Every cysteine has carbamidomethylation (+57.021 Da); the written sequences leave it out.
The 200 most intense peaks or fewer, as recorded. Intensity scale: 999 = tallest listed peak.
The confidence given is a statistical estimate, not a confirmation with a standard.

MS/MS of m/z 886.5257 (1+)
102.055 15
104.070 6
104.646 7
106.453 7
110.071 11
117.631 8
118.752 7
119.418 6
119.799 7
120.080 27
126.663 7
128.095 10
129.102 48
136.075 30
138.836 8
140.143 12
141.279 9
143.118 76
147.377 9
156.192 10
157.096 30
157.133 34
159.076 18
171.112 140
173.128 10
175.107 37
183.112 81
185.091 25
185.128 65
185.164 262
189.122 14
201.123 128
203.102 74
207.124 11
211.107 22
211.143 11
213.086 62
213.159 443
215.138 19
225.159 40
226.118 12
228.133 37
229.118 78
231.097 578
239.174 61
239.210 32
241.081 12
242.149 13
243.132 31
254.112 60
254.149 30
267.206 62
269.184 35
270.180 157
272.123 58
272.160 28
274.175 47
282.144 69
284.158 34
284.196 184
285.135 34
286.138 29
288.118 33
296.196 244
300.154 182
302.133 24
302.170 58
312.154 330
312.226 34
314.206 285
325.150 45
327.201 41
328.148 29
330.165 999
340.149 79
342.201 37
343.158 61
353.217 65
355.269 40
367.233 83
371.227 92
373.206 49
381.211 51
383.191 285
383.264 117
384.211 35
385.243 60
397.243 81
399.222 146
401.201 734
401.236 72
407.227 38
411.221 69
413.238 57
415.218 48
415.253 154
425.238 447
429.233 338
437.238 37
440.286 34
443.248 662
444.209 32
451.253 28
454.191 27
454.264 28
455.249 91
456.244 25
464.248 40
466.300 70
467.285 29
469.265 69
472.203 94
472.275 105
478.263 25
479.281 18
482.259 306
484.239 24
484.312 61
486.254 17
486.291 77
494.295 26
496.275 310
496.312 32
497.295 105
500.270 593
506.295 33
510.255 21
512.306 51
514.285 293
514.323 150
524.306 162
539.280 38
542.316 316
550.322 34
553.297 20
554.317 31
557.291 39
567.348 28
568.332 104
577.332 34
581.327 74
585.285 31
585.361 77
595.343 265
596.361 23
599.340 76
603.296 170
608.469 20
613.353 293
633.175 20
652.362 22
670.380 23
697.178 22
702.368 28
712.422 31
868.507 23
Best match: VLTSALSPV (90%) / LSLSALPVS (5%)
More than one peptide fits the precursor and some of the fragments.
PTMs: none
Chemical formula: C40H71N9O13
Calculated monoisotopic mass: 885.5171 Da
Mass error: +1.5 ppm
Share of listed intensity explained: 12%
Bond coverage: 6 of 8
Precursor neutral mass: 885.518 Da
Stretches of unproven order: V1-L2, P8-V9
Peak assignments (first sequence): a2 (185.164), b2 (213.159), y2 (215.138), y3-H2O (284.158), y3 (302.170), b3 (314.206), y4-H2O (397.243), b4 (401.236), y4 (415.253), b5-H2O (454.264), b5 (472.275), y5 (486.291), b6-H2O (567.348), b6 (585.361), precursor-H2O (868.507)

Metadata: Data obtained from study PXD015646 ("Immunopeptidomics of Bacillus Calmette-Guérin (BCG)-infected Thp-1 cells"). The sample: organism: Homo sapiens infected with Mycobacterium bovis BCG; strain: THP-1; material: macrophage-like cells (PMA-differentiated); treatment: infection with BCG-GFP; extract: HLA class I-bound peptides (W6/32 immunoprecipitation); fraction: pooled odd HPLC fractions. Which protease was used? None; the peptides were measured undigested. Measured on Orbitrap Fusion Lumos.